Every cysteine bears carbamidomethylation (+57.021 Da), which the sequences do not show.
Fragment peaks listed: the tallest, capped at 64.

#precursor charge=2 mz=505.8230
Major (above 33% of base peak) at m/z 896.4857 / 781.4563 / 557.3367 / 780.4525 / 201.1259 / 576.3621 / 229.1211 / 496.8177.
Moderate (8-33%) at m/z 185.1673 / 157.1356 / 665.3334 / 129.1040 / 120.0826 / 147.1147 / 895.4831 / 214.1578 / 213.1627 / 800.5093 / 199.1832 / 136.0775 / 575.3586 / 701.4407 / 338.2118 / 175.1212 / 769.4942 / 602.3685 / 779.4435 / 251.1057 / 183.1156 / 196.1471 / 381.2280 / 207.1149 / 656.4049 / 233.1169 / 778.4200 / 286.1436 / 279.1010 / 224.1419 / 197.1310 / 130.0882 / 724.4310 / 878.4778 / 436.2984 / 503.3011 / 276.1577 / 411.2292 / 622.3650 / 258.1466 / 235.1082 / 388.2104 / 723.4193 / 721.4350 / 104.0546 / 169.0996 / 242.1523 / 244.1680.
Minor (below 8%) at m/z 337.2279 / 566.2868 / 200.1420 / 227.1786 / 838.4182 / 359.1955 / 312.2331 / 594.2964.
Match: QLLVPAIEK
Chance of being right: 0.99
Chemical formula: C47H83N11O13 | Bonds covered: 5 of 8 | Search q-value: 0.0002 | Protein: RNA polymerase sigma factor SigA (rpoD, A0AAW9K4B5) | Protein's organism: Carnobacterium maltaromaticum | Observed mass: 1009.631 Da | Order not fixed by the main ion series: Q1-L2, P5-I7
Interpreted peaks:
129.1040  y1-H2O
130.0882  y1-NH3
147.1147  y1
214.1578  a2
224.1419  b2-H2O
242.1523  b2
258.1466  y2-H2O
276.1577  y2
337.2279  b3-H2O
338.2118  b3-NH3
411.2292  internal PAIE
436.2984  b4-H2O
496.8177  precursor-H2O(2+)
557.3367  y5
656.4049  y6
769.4942  y7

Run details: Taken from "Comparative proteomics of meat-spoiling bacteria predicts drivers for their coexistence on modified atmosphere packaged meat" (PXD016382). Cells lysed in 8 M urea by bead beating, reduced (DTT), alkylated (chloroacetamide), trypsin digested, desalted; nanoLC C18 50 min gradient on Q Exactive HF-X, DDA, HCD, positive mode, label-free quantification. Recorded for this sample: material: bacterial cells; medium: meat simulation medium; time: exponential growth phase. The digest was prepared with trypsin. Fragment spectra were generated by HCD and measured on Q Exactive HF-X.